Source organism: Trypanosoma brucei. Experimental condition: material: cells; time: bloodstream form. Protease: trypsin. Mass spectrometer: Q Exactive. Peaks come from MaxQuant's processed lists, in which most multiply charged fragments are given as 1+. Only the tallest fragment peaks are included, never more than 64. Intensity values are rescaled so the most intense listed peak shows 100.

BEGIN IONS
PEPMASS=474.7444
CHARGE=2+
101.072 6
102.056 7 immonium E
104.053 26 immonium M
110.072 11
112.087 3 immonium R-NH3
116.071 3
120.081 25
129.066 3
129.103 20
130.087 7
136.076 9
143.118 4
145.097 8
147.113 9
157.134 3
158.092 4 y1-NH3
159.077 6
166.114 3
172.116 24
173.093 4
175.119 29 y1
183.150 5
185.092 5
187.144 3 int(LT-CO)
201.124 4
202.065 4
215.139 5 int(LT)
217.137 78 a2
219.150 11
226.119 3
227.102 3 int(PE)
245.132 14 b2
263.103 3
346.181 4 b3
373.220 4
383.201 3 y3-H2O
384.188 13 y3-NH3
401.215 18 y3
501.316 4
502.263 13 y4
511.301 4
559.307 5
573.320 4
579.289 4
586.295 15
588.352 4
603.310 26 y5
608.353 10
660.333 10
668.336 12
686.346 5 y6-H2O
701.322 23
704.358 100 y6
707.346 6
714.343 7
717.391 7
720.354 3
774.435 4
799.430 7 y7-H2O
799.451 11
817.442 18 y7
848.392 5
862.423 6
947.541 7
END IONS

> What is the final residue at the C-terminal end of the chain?
Arginine [R].

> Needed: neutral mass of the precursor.
Multiplying (m/z − 1.00728) by 2 gives a neutral mass of 947.474 Da.

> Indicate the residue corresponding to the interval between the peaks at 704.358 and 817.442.
The difference is 113.084, which corresponds to leucine or isoleucine (L/I), residue mass 113.084.

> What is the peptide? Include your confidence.
MLTTTPER 0.99

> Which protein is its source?
MSP domain-containing protein (Tb11.01.4810, Q382L3), residues 43 to 50.

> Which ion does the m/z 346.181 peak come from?
Identity of m/z 346.181: b3 - the first 3 residues (MLT), charge 1+.

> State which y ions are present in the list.
y1, y3, y4, y5, y6 and y7.